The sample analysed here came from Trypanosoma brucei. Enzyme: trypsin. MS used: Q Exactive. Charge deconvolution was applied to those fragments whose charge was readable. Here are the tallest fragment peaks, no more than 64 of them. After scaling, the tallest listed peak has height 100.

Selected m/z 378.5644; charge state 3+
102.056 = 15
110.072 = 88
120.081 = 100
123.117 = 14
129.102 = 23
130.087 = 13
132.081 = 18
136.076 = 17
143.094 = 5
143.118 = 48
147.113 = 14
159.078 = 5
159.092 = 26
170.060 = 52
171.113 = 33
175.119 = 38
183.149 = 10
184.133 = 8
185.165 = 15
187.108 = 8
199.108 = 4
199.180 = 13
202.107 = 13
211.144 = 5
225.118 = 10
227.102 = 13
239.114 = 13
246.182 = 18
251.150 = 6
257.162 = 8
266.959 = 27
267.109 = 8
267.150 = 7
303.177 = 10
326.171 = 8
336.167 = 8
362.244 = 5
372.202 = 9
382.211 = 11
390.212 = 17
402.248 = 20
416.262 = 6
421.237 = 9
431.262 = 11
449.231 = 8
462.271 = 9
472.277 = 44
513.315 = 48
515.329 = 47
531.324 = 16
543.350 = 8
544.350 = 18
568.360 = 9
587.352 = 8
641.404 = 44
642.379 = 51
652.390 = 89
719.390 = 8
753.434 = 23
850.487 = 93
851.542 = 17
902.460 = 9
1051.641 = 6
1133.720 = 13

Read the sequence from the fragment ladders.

The precursor ion at m/z 378.5644 carries charge 3+, so its neutral mass is 1132.671 Da.

y ladder as read from the C-terminus, with water plus a proton (19.018) as the base:
y1 175.119: +156.101 = R
y2 303.177: +128.058 = Q
y3 402.248: +99.071 = V
y4 515.329: +113.081 = L/I
y5 652.390: +137.061 = H
y6 753.434: +101.044 = T
y7 850.487: +97.053 = P
Difference between MH+ and the last y ion: 283.19 = a stretch of undetermined residues

The steps fix [283.19]PTHLVQR, where a mass stands for residues that they leave open. Leu and Ile weigh the same, so both are written L.

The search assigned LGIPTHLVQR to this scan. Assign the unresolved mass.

283.19: LGI, 283.190 by calculation
Whole peptide: calculated 1132.672 Da, measured 1132.671.

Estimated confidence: 99%
Fragment assignments: 850.487 = y7, 652.390 = y5, 110.072 = H immonium, 143.118 = a2, 515.329 = y4, 175.119 = y1, 171.113 = b2, 753.434 = y6, 402.248 = y3, 303.177 = y2, 336.167 = int(PTH), 416.262 = b8^2+